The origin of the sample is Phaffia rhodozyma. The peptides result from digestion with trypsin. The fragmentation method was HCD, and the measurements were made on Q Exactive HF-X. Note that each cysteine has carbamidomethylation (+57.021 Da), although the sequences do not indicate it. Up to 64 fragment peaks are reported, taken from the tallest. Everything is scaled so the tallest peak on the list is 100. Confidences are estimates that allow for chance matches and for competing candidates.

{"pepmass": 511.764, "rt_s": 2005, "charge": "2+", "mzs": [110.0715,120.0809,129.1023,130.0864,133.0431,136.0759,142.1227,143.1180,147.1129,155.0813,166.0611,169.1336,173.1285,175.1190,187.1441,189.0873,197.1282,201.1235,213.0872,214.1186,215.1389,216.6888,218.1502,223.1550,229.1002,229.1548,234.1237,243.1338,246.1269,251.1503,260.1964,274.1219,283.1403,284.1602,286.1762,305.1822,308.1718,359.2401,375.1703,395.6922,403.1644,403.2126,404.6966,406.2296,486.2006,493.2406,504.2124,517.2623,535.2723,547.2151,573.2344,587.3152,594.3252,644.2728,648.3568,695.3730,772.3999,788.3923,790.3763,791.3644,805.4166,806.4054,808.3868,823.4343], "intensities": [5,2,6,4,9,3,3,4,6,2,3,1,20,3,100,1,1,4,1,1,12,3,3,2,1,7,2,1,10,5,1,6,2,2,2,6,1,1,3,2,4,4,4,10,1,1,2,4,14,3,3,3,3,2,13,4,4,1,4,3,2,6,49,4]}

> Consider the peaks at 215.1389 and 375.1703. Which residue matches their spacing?
That is a gap of 160.0314, so it matches cysteine (C) with carbamidomethylation (residue mass 160.0306).

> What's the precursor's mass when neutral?
The m/z less the proton mass (1.00728), all multiplied by 2, is 1021.513 Da.

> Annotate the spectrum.
a2 (187.1441); y7 (808.3868); y5 (535.2723); y6 (648.3568); b2 (215.1389); y4 (406.2296); IC-CO internal (246.1269); Imm-C(cam) (133.0431); y1 (147.1129); y1-H2O (129.1023); y3 (305.1822); IC internal (274.1219); CIE internal (403.1644); y7++ (404.6966); y5-H2O (517.2623); y2-NH3 (201.1235); y1-NH3 (130.0864); y7-H2O (790.3763); y2 (218.1502); b3 (375.1703); y7-NH3 (791.3644); CIET internal (504.2124); y7-H2O++ (395.6922); TS internal (189.0873); b2-H2O (197.1282); IE internal (243.1338)

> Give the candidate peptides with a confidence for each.
TICIETSAK [99%]

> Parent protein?
Ras-like protein (A0A0F7SQ60), residues 148 to 156.

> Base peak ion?
m/z 187.1441 is assigned as a2, that is, the first 2 residues (TI), charge 1+, minus CO.

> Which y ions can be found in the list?
y1, y2, y3, y4, y5, y6 and y7.

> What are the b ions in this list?
b2 and b3.